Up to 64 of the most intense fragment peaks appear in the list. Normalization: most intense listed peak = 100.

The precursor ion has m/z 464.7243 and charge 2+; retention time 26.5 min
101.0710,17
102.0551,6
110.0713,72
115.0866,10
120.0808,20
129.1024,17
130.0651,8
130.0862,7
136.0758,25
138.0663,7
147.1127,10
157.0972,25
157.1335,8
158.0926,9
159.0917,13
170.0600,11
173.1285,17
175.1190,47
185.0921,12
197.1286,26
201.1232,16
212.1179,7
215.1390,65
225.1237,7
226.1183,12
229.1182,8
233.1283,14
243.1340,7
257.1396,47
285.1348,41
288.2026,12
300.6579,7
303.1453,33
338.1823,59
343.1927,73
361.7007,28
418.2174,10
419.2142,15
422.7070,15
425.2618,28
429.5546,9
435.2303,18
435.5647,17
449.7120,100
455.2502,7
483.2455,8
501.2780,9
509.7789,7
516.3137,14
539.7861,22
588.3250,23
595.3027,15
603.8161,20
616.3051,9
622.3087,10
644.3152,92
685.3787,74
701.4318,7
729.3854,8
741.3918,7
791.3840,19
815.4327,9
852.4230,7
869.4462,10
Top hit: HFPEGWR
Posterior probability: 0.90
Lower-ranked matches: none close
Formula: C44H57N13O10
Theoretical neutral mass: 927.4351 Da
Mass error: -1.2 ppm
Peak annotations: y1+ (175.12), y3+ (418.22), y5+ (644.32), y6+ (791.38), b2+ (285.13), y1-NH3+ (158.09), a2+ (257.14), E immonium (102.06), H immonium (110.07), F immonium (120.08), W immonium (159.09)

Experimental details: The digestion used trypsin. For these measurements the instrument was Orbitrap Exploris 480 and fragmentation was done by HCD.